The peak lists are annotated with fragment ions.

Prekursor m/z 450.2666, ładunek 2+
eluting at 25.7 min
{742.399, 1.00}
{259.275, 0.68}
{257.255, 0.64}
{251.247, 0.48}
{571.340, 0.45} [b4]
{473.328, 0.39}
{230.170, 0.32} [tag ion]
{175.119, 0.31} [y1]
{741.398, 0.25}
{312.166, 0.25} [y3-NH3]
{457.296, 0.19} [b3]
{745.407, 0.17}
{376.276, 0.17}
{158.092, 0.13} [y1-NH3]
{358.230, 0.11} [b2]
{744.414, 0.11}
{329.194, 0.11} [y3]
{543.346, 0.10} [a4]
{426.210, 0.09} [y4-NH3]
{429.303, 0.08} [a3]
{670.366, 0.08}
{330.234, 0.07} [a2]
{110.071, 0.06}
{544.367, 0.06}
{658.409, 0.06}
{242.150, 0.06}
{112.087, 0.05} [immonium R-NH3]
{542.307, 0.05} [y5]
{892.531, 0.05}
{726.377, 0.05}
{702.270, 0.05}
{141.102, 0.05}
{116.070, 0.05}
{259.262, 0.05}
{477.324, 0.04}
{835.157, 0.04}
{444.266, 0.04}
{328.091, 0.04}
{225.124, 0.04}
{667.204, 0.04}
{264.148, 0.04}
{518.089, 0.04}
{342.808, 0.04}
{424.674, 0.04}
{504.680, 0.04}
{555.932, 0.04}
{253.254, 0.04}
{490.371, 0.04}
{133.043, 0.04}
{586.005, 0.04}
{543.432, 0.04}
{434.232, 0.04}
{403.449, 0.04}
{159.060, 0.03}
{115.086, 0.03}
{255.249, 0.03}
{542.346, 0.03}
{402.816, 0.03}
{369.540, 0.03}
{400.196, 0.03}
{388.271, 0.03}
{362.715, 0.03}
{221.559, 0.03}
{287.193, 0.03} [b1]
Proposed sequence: [TMT6plex]-GAVNPGR
Match confidence: 90%
Theoretical neutral mass: 898.5188 Da
Share of listed intensity explained: 30%
Bonds covered: 5 of 6
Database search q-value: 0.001
Precursor neutral mass: 898.519 Da
Order not fixed by the main ion series: P5-G6

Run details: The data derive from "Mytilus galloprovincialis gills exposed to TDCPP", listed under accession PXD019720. Sample from Mytilus galloprovincialis. The peptides come from proteins digested with trypsin. Spectra from LTQ Orbitrap Elite.